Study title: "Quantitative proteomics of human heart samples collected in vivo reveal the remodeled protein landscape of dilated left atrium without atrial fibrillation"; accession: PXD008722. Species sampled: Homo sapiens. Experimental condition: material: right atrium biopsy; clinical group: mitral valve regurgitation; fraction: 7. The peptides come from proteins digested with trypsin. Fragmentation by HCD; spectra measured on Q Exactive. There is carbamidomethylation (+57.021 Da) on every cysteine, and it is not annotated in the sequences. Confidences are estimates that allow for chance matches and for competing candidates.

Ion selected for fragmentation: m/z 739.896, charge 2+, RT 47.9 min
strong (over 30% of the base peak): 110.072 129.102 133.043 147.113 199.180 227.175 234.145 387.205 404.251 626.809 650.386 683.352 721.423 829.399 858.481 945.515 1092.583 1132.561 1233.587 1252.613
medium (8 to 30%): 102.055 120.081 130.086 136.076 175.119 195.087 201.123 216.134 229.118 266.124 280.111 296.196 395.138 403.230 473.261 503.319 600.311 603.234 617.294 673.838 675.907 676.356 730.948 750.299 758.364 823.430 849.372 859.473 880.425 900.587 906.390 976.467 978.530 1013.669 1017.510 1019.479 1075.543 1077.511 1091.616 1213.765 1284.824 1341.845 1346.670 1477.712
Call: LLCFSHAFVGLSK
ID confidence: firm
Mods: only the fixed ones; Monoisotopic mass: 1477.7752 Da; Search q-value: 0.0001; Source protein: Protein O-linked-mannose beta-1,4-N-acetylglucosaminyltransferase 2 (POMGNT2, Q8NAT1); Taxon: Homo sapiens; Observed mass: 1477.777 Da
Fragment annotation: 147.11 (y(1)) | 234.15 (y(2)) | 404.25 (y(4)) | 503.32 (y(5)) | 650.39 (y(6)) | 721.42 (y(7)) | 858.48 (y(8)) | 945.52 (y(9)) | 473.26 (y(9) 2+) | 1092.58 (y(10)) | 1252.61 (y(11)) | 626.81 (y(11) 2+) | 683.35 (y(12) 2+) | 227.18 (b(2)) | 387.21 (b(3)) | 758.36 (b(6)) | 829.40 (b(7)) | 976.47 (b(8)) | 1075.54 (b(9)) | 1132.56 (b(10)) | 129.10 (y(1)-H2O) | 130.09 (y(1)-NH3) | 216.13 (y(2)-H2O) | 199.18 (a(2)) | 201.12 (int. LS) | 395.14 (int. CFS) | 110.07 (Imm-H) | 120.08 (Imm-F) | 133.04 (Imm-C(cam))
Another precursor seems to contribute: HGATVLTALGGILKK, 2+, precursor 739.96. Ions: 195.09 (b(2)) | 266.12 (b(3)) | 900.59 (y(9)) | 978.53 (b(11)) | 1013.67 (y(10)) | 1091.62 (b(12)) | 1284.82 (y(13)) | 1341.85 (y(14))